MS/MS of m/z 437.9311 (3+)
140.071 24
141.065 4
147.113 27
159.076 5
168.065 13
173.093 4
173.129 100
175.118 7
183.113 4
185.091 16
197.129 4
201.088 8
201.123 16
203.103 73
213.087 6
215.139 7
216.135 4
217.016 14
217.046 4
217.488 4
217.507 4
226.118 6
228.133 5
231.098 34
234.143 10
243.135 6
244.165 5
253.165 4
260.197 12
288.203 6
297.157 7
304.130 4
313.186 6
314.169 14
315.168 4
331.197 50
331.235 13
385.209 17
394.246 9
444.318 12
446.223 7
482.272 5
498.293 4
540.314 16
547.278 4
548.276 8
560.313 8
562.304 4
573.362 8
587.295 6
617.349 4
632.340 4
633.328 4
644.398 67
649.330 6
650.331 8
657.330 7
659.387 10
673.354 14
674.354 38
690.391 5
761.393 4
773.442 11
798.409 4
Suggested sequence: KPAPPPALPQAPK
Conf.: highly likely, 90%
Modified residues: none; Monoisotopic mass: 1310.7711 Da; Error: +0.3 ppm; Source protein: Zinc finger CCCH-type containing 18 (ZC3H18, G3MX37); Neutral mass: 1310.771 Da
Peaks accounted for:
y1: 147.113
y2: 244.165
b4: 394.246
y5: 540.314
b7: 659.387
Further peaks fit a co-eluting peptide: SLNLDPSK (2+, m/z 437.24): b2 201.123, y2 234.143, b3 315.168, y3 331.197, y4 446.223, y6 673.354

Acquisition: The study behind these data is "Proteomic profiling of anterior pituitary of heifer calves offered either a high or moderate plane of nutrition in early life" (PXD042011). The sample material stems from Bos taurus. The study asks how an enhanced plane of nutrition in early life affects the anterior pituitary proteome of heifer calves. Calves were fed a high or moderate plane of nutrition from 3 to 21 weeks of age. Anterior pituitary tissue was then harvested for label-free proteomics. Sample details: material: anterior pituitary; time: 21 weeks of age. Proteins were cut into peptides with trypsin. Instrument: Q Exactive HF (fragmentation by HCD).